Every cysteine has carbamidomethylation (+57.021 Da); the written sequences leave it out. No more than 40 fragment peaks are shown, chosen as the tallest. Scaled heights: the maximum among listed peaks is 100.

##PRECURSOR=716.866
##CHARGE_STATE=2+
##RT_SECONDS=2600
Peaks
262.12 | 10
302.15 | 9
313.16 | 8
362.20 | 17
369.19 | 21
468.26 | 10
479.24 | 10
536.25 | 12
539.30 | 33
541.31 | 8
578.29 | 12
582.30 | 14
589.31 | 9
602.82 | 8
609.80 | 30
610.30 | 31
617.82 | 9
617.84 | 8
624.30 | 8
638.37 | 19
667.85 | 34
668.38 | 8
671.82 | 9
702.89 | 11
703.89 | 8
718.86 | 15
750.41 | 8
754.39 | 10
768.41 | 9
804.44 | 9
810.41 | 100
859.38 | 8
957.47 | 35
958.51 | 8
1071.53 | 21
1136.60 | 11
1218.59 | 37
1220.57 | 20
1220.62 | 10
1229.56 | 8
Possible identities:
1) TIFNFGDVAVGHR | 99%
Mods: none
Formula: C65H97N19O18
Monoisotopic mass: 1431.7259 Da
Matched intensity: 58%
Residues whose order the peaks leave open: T1-I2, G6-D7, G11-R13
Marked peaks: 262.12 is internal-FN, 362.20 is b3, 369.19 is y3, 468.26 is y4, 479.24 is y9++, 536.25 is y10++, 539.30 is y5, 609.80 is y11++, 610.30 is y11++ isotope, 638.37 is y6, 810.41 is y8, 957.47 is y9, 1071.53 is y10, 1218.59 is y11

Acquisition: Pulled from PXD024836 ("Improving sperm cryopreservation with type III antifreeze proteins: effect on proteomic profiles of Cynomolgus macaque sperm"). The sample: organism: Macaca fascicularis; material: sperm. Enzyme: trypsin. Recorded on timsTOF Pro.